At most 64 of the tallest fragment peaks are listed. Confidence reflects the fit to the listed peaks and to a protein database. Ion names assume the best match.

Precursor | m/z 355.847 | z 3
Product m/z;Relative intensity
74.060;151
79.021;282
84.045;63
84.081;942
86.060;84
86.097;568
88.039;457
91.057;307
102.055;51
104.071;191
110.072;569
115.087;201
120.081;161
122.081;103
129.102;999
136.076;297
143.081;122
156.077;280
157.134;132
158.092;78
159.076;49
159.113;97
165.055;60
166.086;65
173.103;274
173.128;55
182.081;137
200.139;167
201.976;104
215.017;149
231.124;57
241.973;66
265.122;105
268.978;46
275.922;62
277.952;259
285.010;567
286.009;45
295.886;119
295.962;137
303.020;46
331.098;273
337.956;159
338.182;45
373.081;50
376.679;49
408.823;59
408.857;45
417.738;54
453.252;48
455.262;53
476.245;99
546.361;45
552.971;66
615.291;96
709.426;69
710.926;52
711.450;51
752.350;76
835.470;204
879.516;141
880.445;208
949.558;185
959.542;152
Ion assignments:
y2 +VM(+15.99)	265.122
y5 +NVH	615.291
y6 +H	752.350
y6^2	376.679
y7 +K	880.445
y8^2 +A	476.245
y1-CH4SO	102.055
y3-CH4SO	338.182
a2	158.092
K-NH3 immonium	84.081
H immonium	110.072
Peptide candidates:
1. NAKHNVHVM(+15.99): 90%
Mods: oxidation on M9
Monoisotopic mass: 1064.5185 Da
Backbone bonds with an ion: 5 of 8
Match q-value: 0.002
Protein match: WD repeat-containing protein 13 (WDR13, Q9H1Z4)
Species: Homo sapiens
Stretches of unproven order: N5-H7, V8-M9

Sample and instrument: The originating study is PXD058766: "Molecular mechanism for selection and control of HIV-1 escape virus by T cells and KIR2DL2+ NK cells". Species listed for the study: Homo sapiens and Human immunodeficiency virus 1. The sample: strain: CD4.221-C*12:02; material: B lymphoblastoid cells; treatment: HIV-1 NL4-3 PolV472A infection; genotype: virus Pol V472A mutant; time: 3 days post infection; extract: HLA class I peptides (W6/32 immunoprecipitation); fraction: odd fraction pool. The experiment did not involve protease digestion of the sample. Mass spectrometer: Q Exactive HF.